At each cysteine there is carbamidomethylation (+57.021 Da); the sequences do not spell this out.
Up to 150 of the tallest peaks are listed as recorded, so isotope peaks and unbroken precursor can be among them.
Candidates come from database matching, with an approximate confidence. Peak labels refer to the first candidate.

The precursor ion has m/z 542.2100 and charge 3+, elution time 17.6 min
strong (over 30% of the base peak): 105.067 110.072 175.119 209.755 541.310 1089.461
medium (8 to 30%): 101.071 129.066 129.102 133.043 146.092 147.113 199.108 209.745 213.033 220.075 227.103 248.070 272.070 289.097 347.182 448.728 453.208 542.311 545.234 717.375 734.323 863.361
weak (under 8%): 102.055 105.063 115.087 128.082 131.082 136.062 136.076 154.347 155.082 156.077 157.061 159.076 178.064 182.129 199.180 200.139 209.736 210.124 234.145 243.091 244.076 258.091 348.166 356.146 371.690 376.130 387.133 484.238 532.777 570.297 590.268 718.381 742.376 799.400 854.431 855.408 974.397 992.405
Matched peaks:
- 175.119: y1 +R
- 453.208: y3 +YD
- 590.268: y4 +H
- 734.323: y6 +GS
- 863.361: y7 +E
- 992.405: y8 +E
- 1089.461: y9 +P
- 545.234: y9++
- 248.070: b2 +SC
- 376.130: b3 +Q
- 974.397: y8-H2O
- 220.075: a2
- 356.146: PEE internal
- 387.133: CPE internal
- 101.071: imm Q
- 102.055: imm E
- 110.072: imm H
- 133.043: imm C(cam)
- 136.076: imm Y
Match: SCQCPEEGSHYDR
Estimated confidence: 99%
Mods: only the fixed ones | Chemical formula: C63H93N21O26S2 | Calculated mass: 1623.6042 Da | Mass error: +2.4 ppm | Explained intensity: 33% | Cleavages seen: 9 of 12 | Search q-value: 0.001 | Measured neutral mass: 1623.608 Da | Order not shown by the fragments: S1-C2, G8-S9, Y11-D12

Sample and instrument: Species of origin: Macrostomum lignano. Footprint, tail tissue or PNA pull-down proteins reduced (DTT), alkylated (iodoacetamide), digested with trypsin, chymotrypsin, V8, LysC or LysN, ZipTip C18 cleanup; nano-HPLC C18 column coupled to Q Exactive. Protease used: trypsin. MS/MS on Q Exactive, fragmentation by HCD.